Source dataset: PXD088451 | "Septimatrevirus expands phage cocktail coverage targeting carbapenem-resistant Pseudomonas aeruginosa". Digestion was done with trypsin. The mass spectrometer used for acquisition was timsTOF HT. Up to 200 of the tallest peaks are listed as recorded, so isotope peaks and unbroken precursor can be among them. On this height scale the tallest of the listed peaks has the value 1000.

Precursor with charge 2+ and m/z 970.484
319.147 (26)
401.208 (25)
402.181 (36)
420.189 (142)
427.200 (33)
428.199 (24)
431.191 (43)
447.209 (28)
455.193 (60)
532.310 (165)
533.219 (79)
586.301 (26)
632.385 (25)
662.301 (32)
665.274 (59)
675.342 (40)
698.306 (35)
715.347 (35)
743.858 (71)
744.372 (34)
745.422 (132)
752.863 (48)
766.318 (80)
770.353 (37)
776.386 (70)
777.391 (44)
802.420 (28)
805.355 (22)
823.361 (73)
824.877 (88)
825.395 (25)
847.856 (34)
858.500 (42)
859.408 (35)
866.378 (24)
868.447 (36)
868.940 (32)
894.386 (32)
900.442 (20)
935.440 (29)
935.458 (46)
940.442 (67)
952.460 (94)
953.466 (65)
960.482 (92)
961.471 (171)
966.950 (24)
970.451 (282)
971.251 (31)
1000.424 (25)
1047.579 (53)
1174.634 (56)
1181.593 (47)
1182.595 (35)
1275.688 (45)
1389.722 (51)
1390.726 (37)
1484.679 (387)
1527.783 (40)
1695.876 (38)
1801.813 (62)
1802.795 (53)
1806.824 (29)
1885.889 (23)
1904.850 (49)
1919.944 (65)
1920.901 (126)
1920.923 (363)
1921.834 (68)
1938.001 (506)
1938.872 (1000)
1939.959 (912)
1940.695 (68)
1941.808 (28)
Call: (+57.02)-FNTMNTGASTINVSGLGAK (prob. 0.90)
Modified residues: carbamidomethylation on the N-terminus; Chemical formula: C81H134N24O29S; Monoisotopic mass: 1938.9469 Da; Share of listed intensity explained: 31%; Precursor neutral mass: 1938.953 Da
Identified fragments:
b2: 319.147
b3-H2O: 402.181
b3: 420.189
y6: 532.310
b4-H2O: 533.219
b5: 665.274
y8: 745.422
b6: 766.318
y17-H2O^2+: 802.420
y9: 858.500
a8: 866.378
y18^2+: 868.447
b8: 894.386
parent-H2O^2+: 961.471
y13: 1174.634
y14: 1275.688
y15: 1389.722
y15 13C: 1390.726
parent: 1939.959